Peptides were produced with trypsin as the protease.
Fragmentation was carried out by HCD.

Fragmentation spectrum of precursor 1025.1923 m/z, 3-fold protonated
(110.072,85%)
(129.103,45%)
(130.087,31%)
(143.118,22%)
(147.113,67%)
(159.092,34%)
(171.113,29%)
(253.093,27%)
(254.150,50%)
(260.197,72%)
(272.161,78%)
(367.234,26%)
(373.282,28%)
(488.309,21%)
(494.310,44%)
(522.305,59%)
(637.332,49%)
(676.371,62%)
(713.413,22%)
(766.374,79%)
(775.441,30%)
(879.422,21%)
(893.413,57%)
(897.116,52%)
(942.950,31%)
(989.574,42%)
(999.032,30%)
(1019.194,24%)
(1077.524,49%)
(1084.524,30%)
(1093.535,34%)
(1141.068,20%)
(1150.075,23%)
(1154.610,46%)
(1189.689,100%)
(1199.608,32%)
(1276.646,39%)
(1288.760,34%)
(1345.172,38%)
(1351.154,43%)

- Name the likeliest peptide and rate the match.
  GITLHDEPVDWAAAGDHVSLTLVGMDIIK
Match confidence: confident
Runners-up: nothing close

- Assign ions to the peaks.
  147.11 y1 +K; 260.20 y2 +I; 373.28 y3 +I; 488.31 y4 +D; 676.37 y6 +GM; 775.44 y7 +V; 989.57 y9 +TL; 1189.69 y11 +SL; 1288.76 y12 +V; 713.41 y13^2+ +H; 999.03 y19^2+; 1154.61 y22^2+ +PVD; 1276.65 y24^2+ +DE; 1345.17 y25^2+ +H; 171.11 b2 +GI; 272.16 b3 +T; 522.31 b5 +LH; 637.33 b6 +D; 766.37 b7 +E; 1077.52 b10 +PVD; 893.41 b17^2+; 942.95 b18^2+ +V; 1093.54 b21^2+ +SLT; 1150.08 b22^2+ +L; 1199.61 b23^2+ +V; 1351.15 b26^2+ +GMD; 129.10 y1-H2O; 130.09 y1-NH3; 254.15 b3-H2O; 367.23 b4-H2O; 1084.52 b21-H2O^2+; 1141.07 b22-H2O^2+; 143.12 a2; 494.31 a5; 1019.19 p-H2O^3+; 253.09 internal-HD; 110.07 H immonium; 159.09 W immonium

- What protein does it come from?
  HBS1-like protein (HBS1L, Q9Y450), residues 533 to 561.

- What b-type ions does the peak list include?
  b2, b3, b5, b6, b7, b10, b17, b18, b21, b22, b23 and b26.

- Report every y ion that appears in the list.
  y1, y2, y3, y4, y6, y7, y9, y11, y12, y13, y19, y22, y24 and y25.